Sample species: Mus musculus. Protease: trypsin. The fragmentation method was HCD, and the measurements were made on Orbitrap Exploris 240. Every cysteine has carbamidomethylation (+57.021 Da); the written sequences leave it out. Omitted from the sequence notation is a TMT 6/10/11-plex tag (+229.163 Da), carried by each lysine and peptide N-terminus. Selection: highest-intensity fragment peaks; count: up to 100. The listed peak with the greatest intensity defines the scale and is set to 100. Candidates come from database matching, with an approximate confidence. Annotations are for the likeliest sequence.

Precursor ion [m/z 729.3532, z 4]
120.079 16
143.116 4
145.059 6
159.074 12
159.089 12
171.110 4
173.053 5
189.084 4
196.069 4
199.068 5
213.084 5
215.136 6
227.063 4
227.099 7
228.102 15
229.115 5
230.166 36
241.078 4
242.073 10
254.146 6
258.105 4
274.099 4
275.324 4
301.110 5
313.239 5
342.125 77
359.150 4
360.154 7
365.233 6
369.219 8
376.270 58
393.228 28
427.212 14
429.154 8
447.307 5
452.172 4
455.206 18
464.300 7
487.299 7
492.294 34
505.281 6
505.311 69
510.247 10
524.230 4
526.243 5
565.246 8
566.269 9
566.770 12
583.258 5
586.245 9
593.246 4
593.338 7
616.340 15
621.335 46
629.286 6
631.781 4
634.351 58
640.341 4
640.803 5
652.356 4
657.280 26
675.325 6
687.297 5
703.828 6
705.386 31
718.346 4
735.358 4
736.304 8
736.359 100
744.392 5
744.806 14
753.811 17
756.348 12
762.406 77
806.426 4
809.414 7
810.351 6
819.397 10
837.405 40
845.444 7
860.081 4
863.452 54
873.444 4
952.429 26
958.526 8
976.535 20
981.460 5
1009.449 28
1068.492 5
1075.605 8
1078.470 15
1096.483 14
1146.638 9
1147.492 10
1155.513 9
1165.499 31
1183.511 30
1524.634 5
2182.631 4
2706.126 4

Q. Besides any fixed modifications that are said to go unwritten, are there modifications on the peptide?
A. Modifications to report: none.

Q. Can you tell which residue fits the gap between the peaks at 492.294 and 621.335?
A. Peak-to-peak difference 129.041; matches glutamate (E), residue mass 129.043.

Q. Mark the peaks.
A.
143.116,internal AV-CO
145.059,internal GS
159.074,internal TG
171.110,internal AV
173.053,internal DG
215.136,internal LT
227.099,internal PE
229.115,internal VE
230.166,cleaved tag
258.105,internal GAE
274.099,internal TDG
342.125,internal PED
359.150,internal TGAE
360.154,internal DLM
365.233,a1
376.270,y1
393.228,b1
429.154,internal SPED
455.206,internal PEDL
464.300,a2
487.299,y2-H2O
492.294,b2
505.311,y2
586.245,internal PEDLM
593.338,a3
616.340,y3-H2O
621.335,b3
634.351,y3
657.280,internal PEDLMA
705.386,y4
718.346,b4-H2O
736.359,b4
744.392,y12-H2O^2
762.406,y5
809.414,a5
819.397,b5-H2O
837.405,b5
845.444,y6-H2O
863.452,y6
952.429,b6
958.526,y7-H2O
976.535,y7
981.460,a7
1009.449,b7
1068.492,a8
1075.605,y8
1078.470,b8-H2O
1096.483,b8
1146.638,y9
1155.513,a9
1165.499,b9-H2O
1183.511,b9
1524.634,b12

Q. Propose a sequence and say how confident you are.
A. YVEDTDGSSPEDLMAVLTGAEEK - 99%